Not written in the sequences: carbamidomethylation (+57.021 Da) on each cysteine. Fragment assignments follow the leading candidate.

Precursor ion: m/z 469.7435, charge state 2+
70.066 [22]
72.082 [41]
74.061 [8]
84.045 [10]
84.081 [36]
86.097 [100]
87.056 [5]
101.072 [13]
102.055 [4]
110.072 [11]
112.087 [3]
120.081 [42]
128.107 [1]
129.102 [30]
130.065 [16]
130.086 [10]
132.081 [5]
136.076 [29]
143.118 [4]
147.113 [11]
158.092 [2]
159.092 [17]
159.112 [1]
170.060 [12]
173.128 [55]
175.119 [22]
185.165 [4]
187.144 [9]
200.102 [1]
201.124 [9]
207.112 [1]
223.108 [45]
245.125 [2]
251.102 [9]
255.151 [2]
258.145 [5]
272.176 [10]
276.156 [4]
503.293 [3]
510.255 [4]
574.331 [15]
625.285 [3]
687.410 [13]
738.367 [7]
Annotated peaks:
72.082,immonium V
74.061,a_1
84.045,immonium E-H2O
84.081,immonium K-NH3
86.097,immonium L/I
102.055,immonium E
120.081,immonium F
129.102,y_1-H2O
130.086,y_1-NH3
147.113,y_1
173.128,a_2
201.124,b_2
258.145,y_2-H2O
276.156,y_2
510.255,y_4
625.285,y_5
738.367,y_6
Likeliest peptide: TVIDSFEK - 0.99
Molecular formula: C42H67N9O15; Monoisotopic mass: 937.4757 Da; Precursor mass error: -3.4 ppm; Bonds covered: 5 of 7; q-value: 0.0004; Measured neutral mass: 937.472 Da

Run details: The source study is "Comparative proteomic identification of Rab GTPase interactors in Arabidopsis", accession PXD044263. The sample was obtained from Arabidopsis thaliana. Sample conditions: strain: Col-0; material: roots; treatment: naphthyl acetic acid; dose: 5 µM; time: 3 days after treatment (17 days growth); medium: 0.3x Murashige and Skoog, 1% sucrose, liquid; extract: anti-GFP co-immunoprecipitation of crosslinked microsomes. Proteolysis was carried out with trypsin. Instrument: Q Exactive.